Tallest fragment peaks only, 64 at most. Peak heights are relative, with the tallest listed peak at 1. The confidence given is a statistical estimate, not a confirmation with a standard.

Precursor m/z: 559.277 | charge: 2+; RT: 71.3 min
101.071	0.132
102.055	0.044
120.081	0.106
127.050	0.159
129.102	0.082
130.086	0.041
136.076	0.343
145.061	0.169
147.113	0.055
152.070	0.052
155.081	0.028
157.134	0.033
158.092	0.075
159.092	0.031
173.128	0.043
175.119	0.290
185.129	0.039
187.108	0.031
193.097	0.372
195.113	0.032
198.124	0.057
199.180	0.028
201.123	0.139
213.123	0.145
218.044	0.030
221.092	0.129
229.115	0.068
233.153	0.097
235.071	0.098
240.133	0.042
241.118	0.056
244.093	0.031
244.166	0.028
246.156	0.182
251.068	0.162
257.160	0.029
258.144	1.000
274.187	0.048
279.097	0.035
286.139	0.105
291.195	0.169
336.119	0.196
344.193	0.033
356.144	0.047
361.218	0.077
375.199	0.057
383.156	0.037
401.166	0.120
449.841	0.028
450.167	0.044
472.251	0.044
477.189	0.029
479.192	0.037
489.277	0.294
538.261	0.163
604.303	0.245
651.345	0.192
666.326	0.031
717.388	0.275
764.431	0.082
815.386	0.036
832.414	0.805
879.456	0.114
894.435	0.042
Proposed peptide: [+57.0215]-DLDLDQSVR
Probability correct: 60%
Next best: D[+57.0215]LDLDQSVR, 10%
The peaks do not settle the modification site.
Fragment matches (first sequence): y1+ at 175.119, y2+ at 274.187, y3+ at 361.218, y4+ at 489.277, y5+ at 604.303, y6+ at 717.388, y7+ at 832.414, b2+ at 286.139, b3+ at 401.166, y1-NH3+ at 158.092, y2-NH3+ at 257.160, y3-NH3+ at 344.193, y4-NH3+ at 472.251, y7-NH3+ at 815.386, b3-H2O+ at 383.156, a1+ at 145.061, a2+ at 258.144, internal SV at 187.108, internal DQ at 244.093, imm. Q at 101.071

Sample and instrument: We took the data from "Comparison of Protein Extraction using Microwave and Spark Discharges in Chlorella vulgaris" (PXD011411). Sample: Chlorella vulgaris. The digestion used trypsin. Peptides were fragmented with HCD and the spectra were recorded on Q Exactive.